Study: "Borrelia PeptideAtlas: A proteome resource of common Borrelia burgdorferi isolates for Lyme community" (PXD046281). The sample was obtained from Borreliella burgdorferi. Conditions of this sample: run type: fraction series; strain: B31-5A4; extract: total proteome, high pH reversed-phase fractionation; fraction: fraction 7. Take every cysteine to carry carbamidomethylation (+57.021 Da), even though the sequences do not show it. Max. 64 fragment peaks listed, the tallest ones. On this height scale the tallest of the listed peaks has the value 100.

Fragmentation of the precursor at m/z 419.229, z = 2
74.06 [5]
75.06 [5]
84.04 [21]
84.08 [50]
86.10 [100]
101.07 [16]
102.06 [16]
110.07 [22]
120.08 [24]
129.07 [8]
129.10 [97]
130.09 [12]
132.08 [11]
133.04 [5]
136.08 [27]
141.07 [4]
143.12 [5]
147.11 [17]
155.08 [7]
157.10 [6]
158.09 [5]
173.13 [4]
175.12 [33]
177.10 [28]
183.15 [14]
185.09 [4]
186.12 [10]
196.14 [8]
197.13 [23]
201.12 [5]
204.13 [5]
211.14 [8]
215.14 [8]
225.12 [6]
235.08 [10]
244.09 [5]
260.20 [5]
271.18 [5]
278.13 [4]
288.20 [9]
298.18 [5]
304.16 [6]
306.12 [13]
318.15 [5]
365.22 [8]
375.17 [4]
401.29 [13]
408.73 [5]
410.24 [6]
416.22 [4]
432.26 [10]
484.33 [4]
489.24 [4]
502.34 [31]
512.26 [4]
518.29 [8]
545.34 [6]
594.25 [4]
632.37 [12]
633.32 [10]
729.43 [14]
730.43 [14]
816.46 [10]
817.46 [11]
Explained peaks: {"y1 +R": 175.12, "y2 +I": 288.20, "y4 +SG": 432.26, "y5 +L": 545.34, "y6 +S": 632.37, "y1-NH3": 158.09, "y2-NH3": 271.18, "immonium L/I": 86.10, "immonium Y": 136.08}
Proposed peptides:
  (+42.01)-YSLSGIR (confidence 99%)
Mods: acetylation on the N-terminus | Molecular formula: C37H60N10O12 | Monoisotopic mass: 836.4392 Da | Precursor neutral mass: 836.443 Da | Residues the ladder does not order: S4-G5